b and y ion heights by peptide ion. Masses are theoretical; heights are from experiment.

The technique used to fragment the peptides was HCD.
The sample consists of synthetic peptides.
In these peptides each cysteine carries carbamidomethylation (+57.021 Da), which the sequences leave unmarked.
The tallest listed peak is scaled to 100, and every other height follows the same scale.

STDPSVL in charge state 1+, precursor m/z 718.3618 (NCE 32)
189.087 -- 4 [b2]
231.170 -- 20 [y2]
304.114 -- 30 [b3]
318.202 -- 8 [y3]
401.167 -- 11 [b4]
415.255 -- 100 [y4]
488.199 -- 15 [b5]
530.282 -- 9 [y5]
587.267 -- 38 [b6]

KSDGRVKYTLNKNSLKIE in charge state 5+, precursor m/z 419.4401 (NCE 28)
148.060 -- 100 [y1]
216.134 -- 3 [b2]
261.145 -- 32 [y2]
295.181 -- 5 [y5++]
312.175 -- 3 [b8+++]
322.180 -- 8 [b6++]
331.161 -- 26 [b3]
352.203 -- 5 [y6++]
386.227 -- 21 [b7++]
387.228 -- 11 [y10+++]
389.239 -- 79 [y3]
421.567 -- 8 [b11+++]
441.582 -- 5 [y11+++]
464.265 -- 11 [b12+++]
467.759 -- 8 [b8++]
473.272 -- 39 [y8++]
502.324 -- 26 [y4]
518.283 -- 5 [b9++]
529.814 -- 34 [y9++]
544.284 -- 5 [b5]
568.985 -- 11 [b15+++]
574.825 -- 5 [b10++]
580.338 -- 29 [y10++]
588.344 -- 13 [y15+++]
589.356 -- 45 [y5]
626.686 -- 8 [y16+++]
631.846 -- 21 [b11++]
643.352 -- 32 [b6]
661.869 -- 5 [y11++]
703.398 -- 16 [y6]
852.973 -- 8 [b15++]
945.536 -- 3 [y8]

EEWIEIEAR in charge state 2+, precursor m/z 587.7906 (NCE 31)
175.119 -- 6 [y1]
246.156 -- 17 [y2]
259.092 -- 16 [b2]
365.708 -- 1 [y6++]
375.199 -- 16 [y3]
445.172 -- 10 [b3]
458.748 -- 3 [y7++]
488.283 -- 32 [y4]
558.256 -- 2 [b4]
617.325 -- 100 [y5]
730.409 -- 55 [y6]
916.489 -- 37 [y7]

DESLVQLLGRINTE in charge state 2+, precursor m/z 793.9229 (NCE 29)
148.060 -- 12 [y1]
245.077 -- 52 [b2]
249.108 -- 42 [y2]
332.109 -- 74 [b3]
363.151 -- 11 [y3]
445.193 -- 55 [b4]
544.261 -- 30 [b5]
632.336 -- 19 [y5]
672.320 -- 24 [b6]
689.358 -- 100 [y6]
785.404 -- 33 [b7]
802.442 -- 69 [y7]
915.526 -- 43 [y8]
1043.584 -- 54 [y9]
1111.611 -- 11 [b10]
1142.653 -- 21 [y10]
1224.695 -- 7 [b11]

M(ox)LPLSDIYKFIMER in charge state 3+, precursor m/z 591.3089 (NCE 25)
261.127 -- 12 [b2]
435.202 -- 1 [y3]
651.332 -- 4 [y10++]
695.354 -- 3 [y5]
707.874 -- 2 [y11++]
756.400 -- 100 [y12++]
812.942 -- 2 [y13++]
986.513 -- 1 [y7]

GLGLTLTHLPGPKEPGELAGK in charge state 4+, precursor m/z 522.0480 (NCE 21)
171.113 -- 8 [b2]
228.134 -- 2 [b3]
341.218 -- 1 [b4]
510.947 -- 1 [y15+++]
548.642 -- 3 [y16+++]
582.325 -- 14 [y17+++]
590.322 -- 4 [y12++]
620.019 -- 4 [y18+++]
639.026 -- 100 [y19+++]
715.394 -- 2 [y14++]
765.917 -- 2 [y15++]